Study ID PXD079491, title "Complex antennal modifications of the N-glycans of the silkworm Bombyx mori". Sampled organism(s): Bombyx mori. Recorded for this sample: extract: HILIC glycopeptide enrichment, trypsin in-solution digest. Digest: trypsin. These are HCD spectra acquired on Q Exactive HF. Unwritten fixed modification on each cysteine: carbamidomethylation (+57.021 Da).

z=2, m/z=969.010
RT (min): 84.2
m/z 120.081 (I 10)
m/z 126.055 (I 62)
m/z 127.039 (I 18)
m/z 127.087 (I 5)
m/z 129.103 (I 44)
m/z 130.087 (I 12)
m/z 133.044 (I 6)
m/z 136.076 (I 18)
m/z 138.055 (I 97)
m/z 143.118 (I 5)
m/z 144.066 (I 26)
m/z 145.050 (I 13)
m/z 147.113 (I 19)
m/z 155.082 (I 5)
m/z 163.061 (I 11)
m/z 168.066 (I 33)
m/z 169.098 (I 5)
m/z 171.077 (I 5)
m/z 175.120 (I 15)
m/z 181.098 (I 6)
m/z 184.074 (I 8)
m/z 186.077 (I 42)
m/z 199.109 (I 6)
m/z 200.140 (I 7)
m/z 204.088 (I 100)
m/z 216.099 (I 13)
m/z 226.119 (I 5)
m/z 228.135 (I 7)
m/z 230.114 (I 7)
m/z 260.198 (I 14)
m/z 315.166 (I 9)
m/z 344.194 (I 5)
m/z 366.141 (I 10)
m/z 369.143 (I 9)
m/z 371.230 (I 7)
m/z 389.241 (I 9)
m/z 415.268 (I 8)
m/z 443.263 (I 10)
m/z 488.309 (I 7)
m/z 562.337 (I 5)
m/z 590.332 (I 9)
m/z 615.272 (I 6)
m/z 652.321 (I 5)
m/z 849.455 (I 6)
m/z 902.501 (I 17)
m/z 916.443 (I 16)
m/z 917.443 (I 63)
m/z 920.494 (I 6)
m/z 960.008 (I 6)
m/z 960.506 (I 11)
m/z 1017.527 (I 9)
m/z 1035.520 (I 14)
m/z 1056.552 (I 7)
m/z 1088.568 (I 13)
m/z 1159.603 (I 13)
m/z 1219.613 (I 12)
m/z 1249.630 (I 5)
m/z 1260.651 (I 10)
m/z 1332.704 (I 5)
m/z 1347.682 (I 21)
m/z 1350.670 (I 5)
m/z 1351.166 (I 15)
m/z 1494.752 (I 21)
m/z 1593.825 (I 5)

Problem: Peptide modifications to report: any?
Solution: No modifications to list.

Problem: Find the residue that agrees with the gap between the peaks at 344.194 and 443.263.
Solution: The two peaks differ by 99.069; this matches valine (V), residue mass 99.068.

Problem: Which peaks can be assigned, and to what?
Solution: 147.113 = y(1) | 260.198 = y(2) | 389.241 = y(3) | 488.309 = y(4) | 902.501 = y(8) | 1017.527 = y(9) | 1088.568 = y(10) | 1159.603 = y(11) | 1260.651 = y(12) | 1347.682 = y(13) | 1494.752 = y(14) | 1593.825 = y(15) | 344.194 = b(3) | 443.263 = b(4) | 590.332 = b(5) | 849.455 = b(8) | 920.494 = b(9) | 1035.520 = b(10) | 129.103 = y(1)-18 | 130.087 = y(1)-17 | 371.230 = y(3)-18 | 199.109 = b(2)-17 | 652.321 = b(13)-18(2+) | 415.268 = a(4) | 562.337 = a(5) | 960.008 = precursor-18(2+) | 960.506 = precursor-17(2+) | 315.166 = SQV internal | 120.081 = immonium F

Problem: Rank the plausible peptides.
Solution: KSQVFSTAADGQTQVEIK
Estimated confidence: confident, 99%
Other candidates: none found

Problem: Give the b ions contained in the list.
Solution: b3, b4, b5, b8, b9 and b10.